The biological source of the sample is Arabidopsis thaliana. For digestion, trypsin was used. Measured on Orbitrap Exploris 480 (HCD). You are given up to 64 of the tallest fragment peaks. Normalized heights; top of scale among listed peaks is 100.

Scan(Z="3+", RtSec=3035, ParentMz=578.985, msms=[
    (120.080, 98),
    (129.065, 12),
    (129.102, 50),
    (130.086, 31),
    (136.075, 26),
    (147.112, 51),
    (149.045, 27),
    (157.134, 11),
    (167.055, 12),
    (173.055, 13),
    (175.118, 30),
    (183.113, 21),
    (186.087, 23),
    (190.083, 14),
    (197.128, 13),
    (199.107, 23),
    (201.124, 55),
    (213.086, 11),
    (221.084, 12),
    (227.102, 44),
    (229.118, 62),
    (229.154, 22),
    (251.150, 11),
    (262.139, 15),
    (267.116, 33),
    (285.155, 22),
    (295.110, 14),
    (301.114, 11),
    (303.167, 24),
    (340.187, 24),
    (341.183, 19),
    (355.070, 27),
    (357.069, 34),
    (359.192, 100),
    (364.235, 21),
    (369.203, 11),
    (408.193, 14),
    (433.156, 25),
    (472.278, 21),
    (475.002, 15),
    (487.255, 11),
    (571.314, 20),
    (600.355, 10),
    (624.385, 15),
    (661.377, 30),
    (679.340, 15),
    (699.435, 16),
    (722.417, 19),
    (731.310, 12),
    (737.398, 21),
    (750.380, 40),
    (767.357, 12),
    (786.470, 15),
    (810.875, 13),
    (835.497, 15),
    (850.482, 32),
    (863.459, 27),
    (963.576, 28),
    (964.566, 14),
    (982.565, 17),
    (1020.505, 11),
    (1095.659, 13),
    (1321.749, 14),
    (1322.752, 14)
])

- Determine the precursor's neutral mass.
  The neutral mass is 1733.933 Da, from (m/z − 1.00728) × 3.

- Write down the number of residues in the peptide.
  15 residues.

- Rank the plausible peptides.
  1. LDGQPELFIHIIPDK (99%)

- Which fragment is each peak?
    120.080 F immonium
  129.102 y1-H2O
  130.086 y1-NH3
  147.112 y1
  201.124 a2
  229.118 b2
  262.139 y2
  301.114 internal-DGQ
  340.187 internal-PEL
  341.183 y3-H2O
  359.192 y3
  364.235 internal-IHI
  472.278 y4
  487.255 internal-PELF
  661.377 y11(2+)
  722.417 y6
  737.398 b13(2+)
  835.497 y7
  964.566 y8-H2O
  982.565 y8
  1095.659 y9
  1321.749 y11
  1322.752 y11 iso1

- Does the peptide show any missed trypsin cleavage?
  Count: 0.

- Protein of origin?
  Heat shock protein 90-2 (HSP90-2, P55737), residues 57 to 71; it is shared, with other genes numbering 10.